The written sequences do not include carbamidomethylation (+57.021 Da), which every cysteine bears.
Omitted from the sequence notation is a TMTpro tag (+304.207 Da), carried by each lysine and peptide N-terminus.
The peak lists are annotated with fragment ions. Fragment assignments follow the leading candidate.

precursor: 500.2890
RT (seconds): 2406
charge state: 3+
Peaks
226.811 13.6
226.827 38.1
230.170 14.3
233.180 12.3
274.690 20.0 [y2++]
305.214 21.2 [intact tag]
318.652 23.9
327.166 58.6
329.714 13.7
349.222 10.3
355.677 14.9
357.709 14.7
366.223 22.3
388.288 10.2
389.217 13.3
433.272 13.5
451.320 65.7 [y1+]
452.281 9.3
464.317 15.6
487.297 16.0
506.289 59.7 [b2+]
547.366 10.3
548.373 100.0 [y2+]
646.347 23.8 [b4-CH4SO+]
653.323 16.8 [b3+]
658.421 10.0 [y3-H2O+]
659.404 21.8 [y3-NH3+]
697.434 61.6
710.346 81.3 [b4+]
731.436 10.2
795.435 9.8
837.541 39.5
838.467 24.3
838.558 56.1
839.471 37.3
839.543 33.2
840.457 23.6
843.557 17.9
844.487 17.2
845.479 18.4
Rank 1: SNM[Oxidation]GIQPK (prob. 99%)
Formula: C52[13C]14H113N13[15N]4O19S | Precursor mass error: -1.2 ppm | Intensity explained: 38% | Cleavages seen: 5 of 7 | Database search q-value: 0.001 | Protein: Uncharacterized protein (Bd2726, Q6MJP4) | Order taken from the database: S1-N2, I5-Q6

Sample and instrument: Biological source: Bdellovibrio bacteriovorus HD100. Recorded for this sample: strain: HD100 and K-12 MG1655; material: cell pellet; genotype: wild type; medium: Ca/HEPES buffer. The digest was prepared with trypsin. What were the spectra measured on? Orbitrap Fusion Lumos.